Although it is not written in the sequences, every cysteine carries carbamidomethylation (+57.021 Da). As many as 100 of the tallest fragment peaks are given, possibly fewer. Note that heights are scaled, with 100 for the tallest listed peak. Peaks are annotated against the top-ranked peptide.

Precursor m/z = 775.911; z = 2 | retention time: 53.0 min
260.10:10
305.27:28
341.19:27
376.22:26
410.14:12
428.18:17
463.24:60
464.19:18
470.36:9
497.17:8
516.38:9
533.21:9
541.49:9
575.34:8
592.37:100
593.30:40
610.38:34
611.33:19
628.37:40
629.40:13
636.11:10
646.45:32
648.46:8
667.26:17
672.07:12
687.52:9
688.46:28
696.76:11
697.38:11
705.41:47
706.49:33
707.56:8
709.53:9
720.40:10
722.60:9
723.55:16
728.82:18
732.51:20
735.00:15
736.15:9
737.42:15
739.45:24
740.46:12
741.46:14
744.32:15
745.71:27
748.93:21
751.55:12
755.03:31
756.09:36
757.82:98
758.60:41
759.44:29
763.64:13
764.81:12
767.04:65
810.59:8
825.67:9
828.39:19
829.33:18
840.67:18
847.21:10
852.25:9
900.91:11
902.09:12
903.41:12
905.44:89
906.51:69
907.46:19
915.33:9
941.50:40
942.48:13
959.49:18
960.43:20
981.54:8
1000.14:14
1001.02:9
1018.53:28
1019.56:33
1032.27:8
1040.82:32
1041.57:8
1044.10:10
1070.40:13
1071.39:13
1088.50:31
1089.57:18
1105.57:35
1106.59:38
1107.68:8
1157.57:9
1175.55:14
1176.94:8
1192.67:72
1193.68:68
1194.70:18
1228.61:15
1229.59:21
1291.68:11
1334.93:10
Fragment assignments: y6 = 592.37, y9 = 905.44, y12 = 1192.67, y12 iso1 = 1193.68, parent-H2O^2 = 767.04, y5 = 463.24, y7 = 705.41, b7-H2O = 628.37, b10-H2O = 941.50, y6 iso1 = 593.30, y11 = 1105.57, b7 or y13^2 = 646.45, b11 = 1088.50, y3 = 305.27, y10 = 1018.53, b4-H2O = 341.19, y4 = 376.22, y15^2 = 732.51, b9-H2O = 828.39, b10 = 959.49, y5 iso1 = 464.19, b11 iso1 = 1089.57, b5-H2O = 428.18, b13-H2O = 1228.61, b12 = 1175.55, b7-H2O iso1 = 629.40, b10-H2O iso1 = 942.48, y13 = 1291.68, b3 = 260.10, b6 = 533.21, b12-H2O = 1157.57, y6-NH3 = 575.34
Candidate: SATVSSLEAIESASAK, very strong
Mods: none; Molecular formula: C64H111N17O27; Intensity explained: 46%; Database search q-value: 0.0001

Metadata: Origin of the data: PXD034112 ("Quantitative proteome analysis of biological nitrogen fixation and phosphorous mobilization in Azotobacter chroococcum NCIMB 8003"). Experimental condition: organism: Azotobacter chroococcum; strain: NCIMB 8003; material: cells. The protein sample was treated with trypsin for digestion. The measurements used Orbitrap Fusion as the mass spectrometer and CID for fragmentation. Fragment tolerance: 0.5 m/z.